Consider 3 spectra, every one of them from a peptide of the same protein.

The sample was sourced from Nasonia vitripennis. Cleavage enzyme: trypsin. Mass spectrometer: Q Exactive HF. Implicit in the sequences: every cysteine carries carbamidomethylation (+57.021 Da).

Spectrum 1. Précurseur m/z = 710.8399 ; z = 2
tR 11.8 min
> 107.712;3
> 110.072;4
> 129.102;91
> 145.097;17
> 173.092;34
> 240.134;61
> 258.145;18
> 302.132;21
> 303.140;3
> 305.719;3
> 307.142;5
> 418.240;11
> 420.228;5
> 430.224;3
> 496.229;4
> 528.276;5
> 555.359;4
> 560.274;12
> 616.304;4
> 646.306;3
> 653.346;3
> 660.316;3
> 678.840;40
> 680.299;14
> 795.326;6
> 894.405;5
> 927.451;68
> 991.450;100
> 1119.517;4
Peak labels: y4 at 418.240; y6 +M[Oxidation]D at 680.299; y7 +D at 795.326; y8 +V at 894.405; y9 +P at 991.450; y9++ at 496.229; y10++ +K at 560.274; y12++ +AE at 660.316; b2 +TA at 173.092; b3 +E at 302.132; b4 +K at 430.224; y6-CH4SO at 616.304; y9-CH4SO at 927.451; y10-CH4SO++ at 528.276; a2 at 145.097; p-CH4SO++ at 678.840; int EK-H2O at 240.134; int EK at 258.145
Best candidate: TAEKPVDM[Oxidation]DATAR
Certainty: 99%

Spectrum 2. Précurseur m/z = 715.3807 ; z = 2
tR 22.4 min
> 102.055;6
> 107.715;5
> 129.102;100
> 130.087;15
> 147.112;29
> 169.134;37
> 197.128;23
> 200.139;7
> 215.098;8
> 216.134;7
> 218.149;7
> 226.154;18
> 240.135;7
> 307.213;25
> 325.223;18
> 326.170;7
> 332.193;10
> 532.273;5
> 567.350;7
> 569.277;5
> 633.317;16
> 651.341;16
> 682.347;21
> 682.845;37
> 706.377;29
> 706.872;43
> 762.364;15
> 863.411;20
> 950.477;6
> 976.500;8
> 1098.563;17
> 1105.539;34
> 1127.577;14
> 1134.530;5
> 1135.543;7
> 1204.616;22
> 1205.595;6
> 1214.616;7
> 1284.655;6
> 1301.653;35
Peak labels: y1 +K at 147.112; y2 +A at 218.149; y3 +N at 332.193; y5 +AE at 532.273; y6 +T at 633.317; y7 +E at 762.364; y8 +T at 863.411; y9 +L at 976.500; y10 +E at 1105.539; y11 +V at 1204.616; y12 +P at 1301.653; y12++ at 651.341; b2 +KP at 226.154; b3 +V at 325.223; b5 +EL at 567.350; b10 at 1098.563; y1-H2O at 129.102; y1-NH3 at 130.087; y2-H2O at 200.139; b3-H2O at 307.213; p-H2O++ at 706.377; p-NH3++ at 706.872; int PV-CO at 169.134; int PV at 197.128; int PVE at 326.170; Imm-E at 102.055
Best candidate: KPVELTETAENAK
Certainty: 99%

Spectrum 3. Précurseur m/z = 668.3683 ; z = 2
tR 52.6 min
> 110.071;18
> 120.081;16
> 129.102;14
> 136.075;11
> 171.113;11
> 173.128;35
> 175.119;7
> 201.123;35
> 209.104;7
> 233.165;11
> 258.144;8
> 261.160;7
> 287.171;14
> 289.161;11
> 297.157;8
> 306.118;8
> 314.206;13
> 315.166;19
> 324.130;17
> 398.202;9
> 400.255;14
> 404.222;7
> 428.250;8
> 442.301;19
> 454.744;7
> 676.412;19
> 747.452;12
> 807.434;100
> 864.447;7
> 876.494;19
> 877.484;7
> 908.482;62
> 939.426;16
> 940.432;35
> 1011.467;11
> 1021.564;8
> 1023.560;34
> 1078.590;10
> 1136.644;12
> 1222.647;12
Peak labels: y1 +R at 175.119; y7 at 807.434; y7++ at 404.222; y8 +T at 908.482; y8++ at 454.744; y9 +I at 1021.564; y10 +G at 1078.590; y12 +GS at 1222.647; b2 +IG at 171.113; b3 +S at 258.144; b4 +G at 315.166; b5 +I at 428.250; b4-H2O at 297.157; a4 at 287.171; a5 at 400.255; Imm-Y at 136.075
Best candidate: IGSGITPAYTSLR
Certainty: 99%
Probably co-isolated: SIIFEAPHPVVK/2 at m/z 668.88, with b2 at 201.123; b3 at 314.206; y4 at 442.301; y6 at 676.412; y7 at 747.452; y8 at 876.494; y9 at 1023.560; y10 at 1136.644

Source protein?
Cuticle protein 6 (A0A7M7HEC3).

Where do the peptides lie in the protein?
TAEKPVDMDATAR (283-295), KPVELTETAENAK (319-331), IGSGITPAYTSLR (332-344).

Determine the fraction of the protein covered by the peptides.
The coverage comes to 39 of 483 residues, or 8%.